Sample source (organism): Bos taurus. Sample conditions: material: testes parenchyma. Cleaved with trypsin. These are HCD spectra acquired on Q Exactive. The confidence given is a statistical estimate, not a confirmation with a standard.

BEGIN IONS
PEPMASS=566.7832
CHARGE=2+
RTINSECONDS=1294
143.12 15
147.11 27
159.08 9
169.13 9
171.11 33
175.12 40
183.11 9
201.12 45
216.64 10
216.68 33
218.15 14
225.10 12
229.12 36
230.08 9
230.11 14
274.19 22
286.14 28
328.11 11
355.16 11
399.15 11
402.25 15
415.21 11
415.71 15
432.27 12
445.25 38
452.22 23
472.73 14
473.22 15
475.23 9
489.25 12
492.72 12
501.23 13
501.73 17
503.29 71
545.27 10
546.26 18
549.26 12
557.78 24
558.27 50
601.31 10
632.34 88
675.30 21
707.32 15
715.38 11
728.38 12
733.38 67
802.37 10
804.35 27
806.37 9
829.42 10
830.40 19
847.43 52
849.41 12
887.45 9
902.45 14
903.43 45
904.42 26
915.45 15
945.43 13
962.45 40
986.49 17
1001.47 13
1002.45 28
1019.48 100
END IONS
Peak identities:
ion	m/z
y1	175.12
y2	274.19
y3	402.25
y4	503.29
y5	632.34
y6	733.38
y7	847.43
y8	962.45
y9	1019.48
b2	171.11
b3	286.14
b5	501.23
y6-H2O	715.38
y7-H2O	829.42
y7-NH3	830.40
y7-H2O(2+)	415.21
y8-NH3	945.43
y8-H2O(2+)	472.73
y8-NH3(2+)	473.22
y9-H2O	1001.47
y9-NH3	1002.45
y9-NH3(2+)	501.73
a2	143.12
p-H2O(2+)	557.78
p-NH3(2+)	558.27
int(DN)	230.08
int(TQ)	230.11
Top candidate: LGDNTETQVR, 99%
Formula: C45H77N15O19
Calculated monoisotopic mass: 1131.5520 Da
Matched intensity: 57%
Cleavages seen: 9 of 9
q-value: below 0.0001
Source protein: Armadillo-like helical domain-containing protein 4 (ARMH4, Q2TA21)
Position in protein: 316-325
Measured neutral mass: 1131.552 Da
Order not shown by the fragments: none
Another precursor seems to contribute: EVVEEAENGR, 2+, precursor 566.27. Ions: b2 229.12, y4 475.23, y5 546.26, y6 675.30, y7 804.35